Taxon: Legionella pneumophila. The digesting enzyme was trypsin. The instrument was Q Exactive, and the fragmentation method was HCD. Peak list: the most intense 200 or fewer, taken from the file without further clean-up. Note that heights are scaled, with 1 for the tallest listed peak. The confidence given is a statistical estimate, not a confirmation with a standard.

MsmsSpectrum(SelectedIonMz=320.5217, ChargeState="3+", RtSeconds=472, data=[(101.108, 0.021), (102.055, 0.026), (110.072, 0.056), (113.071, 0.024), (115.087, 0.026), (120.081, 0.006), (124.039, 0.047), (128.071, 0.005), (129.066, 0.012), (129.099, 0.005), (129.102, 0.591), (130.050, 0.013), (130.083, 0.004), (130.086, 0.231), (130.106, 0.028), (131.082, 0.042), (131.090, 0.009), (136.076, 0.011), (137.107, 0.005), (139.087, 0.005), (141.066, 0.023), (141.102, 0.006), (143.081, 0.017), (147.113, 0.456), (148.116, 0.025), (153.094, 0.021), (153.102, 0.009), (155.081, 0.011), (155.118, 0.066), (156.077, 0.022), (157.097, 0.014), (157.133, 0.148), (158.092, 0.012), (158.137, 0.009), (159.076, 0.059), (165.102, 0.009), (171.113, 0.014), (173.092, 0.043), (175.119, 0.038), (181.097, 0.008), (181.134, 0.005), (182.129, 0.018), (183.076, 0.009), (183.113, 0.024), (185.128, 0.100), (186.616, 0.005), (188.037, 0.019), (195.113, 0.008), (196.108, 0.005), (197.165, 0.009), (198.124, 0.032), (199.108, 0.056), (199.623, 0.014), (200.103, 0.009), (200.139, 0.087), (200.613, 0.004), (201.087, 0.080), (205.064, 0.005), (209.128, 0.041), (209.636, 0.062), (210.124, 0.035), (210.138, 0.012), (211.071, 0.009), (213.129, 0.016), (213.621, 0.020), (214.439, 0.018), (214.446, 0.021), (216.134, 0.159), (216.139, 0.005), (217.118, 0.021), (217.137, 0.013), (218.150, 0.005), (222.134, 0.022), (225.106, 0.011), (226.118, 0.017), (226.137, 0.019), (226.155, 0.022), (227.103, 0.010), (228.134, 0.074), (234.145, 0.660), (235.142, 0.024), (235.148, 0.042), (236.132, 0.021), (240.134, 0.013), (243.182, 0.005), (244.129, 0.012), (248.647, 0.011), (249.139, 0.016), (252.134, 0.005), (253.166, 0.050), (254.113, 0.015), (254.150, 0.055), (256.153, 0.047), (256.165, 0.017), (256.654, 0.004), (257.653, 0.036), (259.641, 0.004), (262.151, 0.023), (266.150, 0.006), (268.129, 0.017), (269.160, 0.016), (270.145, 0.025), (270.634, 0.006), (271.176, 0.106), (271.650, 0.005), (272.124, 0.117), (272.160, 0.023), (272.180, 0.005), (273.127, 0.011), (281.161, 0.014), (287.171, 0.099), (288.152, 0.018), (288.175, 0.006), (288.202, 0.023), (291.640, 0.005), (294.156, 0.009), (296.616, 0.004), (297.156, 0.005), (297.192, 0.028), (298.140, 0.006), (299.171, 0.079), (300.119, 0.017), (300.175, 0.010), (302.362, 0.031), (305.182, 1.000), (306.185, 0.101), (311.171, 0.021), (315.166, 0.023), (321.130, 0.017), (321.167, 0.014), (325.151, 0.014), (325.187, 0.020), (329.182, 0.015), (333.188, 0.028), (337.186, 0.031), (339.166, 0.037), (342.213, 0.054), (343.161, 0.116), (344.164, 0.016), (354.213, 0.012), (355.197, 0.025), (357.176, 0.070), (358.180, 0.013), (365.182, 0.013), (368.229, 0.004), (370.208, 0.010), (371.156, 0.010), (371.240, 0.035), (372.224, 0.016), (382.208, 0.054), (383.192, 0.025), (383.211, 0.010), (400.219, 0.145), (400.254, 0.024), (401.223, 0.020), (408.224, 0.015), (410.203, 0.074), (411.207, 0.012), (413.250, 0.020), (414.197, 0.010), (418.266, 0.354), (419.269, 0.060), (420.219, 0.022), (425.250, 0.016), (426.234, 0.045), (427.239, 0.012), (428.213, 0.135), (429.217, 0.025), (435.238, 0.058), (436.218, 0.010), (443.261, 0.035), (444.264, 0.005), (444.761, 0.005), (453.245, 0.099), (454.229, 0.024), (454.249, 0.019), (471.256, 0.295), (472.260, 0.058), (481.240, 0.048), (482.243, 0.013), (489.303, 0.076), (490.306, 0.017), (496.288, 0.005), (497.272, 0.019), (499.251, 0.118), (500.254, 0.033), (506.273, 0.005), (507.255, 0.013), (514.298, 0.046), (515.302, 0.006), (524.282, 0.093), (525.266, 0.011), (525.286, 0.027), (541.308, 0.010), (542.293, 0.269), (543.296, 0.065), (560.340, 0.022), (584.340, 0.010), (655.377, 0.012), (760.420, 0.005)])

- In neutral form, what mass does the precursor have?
  Evaluating 3 × (m/z − 1.00728) gives 958.543 Da.

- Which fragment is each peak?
  147.113 y1+ | 234.145 y2+ | 305.182 y3+ | 153.094 y3++ | 418.266 y4+ | 209.636 y4++ | 489.303 y5+ | 560.340 y6+ | 760.420 y8+ | 200.139 b2+ | 271.176 b3+ | 400.219 b4+ | 200.613 b4++ | 471.256 b5+ | 236.132 b5++ | 542.293 b6+ | 271.650 b6++ | 655.377 b7+ | 129.102 y1-H2O+ | 130.086 y1-NH3+ | 216.134 y2-H2O+ | 217.118 y2-NH3+ | 287.171 y3-H2O+ | 288.152 y3-NH3+ | 400.254 y4-H2O+ | 272.160 y6-NH3++ | 182.129 b2-H2O+ | 183.113 b2-NH3+ | 253.166 b3-H2O+ | 254.150 b3-NH3+ | 382.208 b4-H2O+ | 383.192 b4-NH3+ | 453.245 b5-H2O+ | 454.229 b5-NH3+ | 524.282 b6-H2O+ | 525.266 b6-NH3+ | 355.197 b8-NH3++ | 243.182 a3+ | 372.224 a4+ | 443.261 a5+ | 514.298 a6+ | 115.087 AA-CO internal | 131.082 AS-CO internal | 141.066 AS-H2O internal | 143.081 AA internal | 157.133 AI-CO internal | 159.076 AS internal | 173.092 AE-CO internal | 183.076 AE-H2O internal | 185.128 AI internal | 201.087 AE internal | 254.113 AEA-H2O internal | 256.165 AAI internal | 272.124 AEA internal | 311.171 KAE-H2O internal | 329.182 KAE internal | 343.161 AEAA internal | 101.108 immonium K | 102.055 immonium E | 131.090 y1-NH3+ isotope | 148.116 y1+ isotope | 158.137 AI-CO internal isotope | 210.138 y4++ isotope | 217.137 y2-H2O+ isotope | 235.148 y2+ isotope | 273.127 AEA internal isotope | 288.175 y3-H2O+ isotope | 306.185 y3+ isotope | 344.164 AEAA internal isotope | 383.211 b4-H2O+ isotope | 401.223 b4+ isotope | 419.269 y4+ isotope | 444.264 a5+ isotope | 454.249 b5-H2O+ isotope | 472.260 b5+ isotope | 490.306 y5+ isotope | 515.302 a6+ isotope | 525.286 b6-H2O+ isotope | 543.296 b6+ isotope

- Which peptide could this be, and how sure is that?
  AKAEAAIASK, probability 99%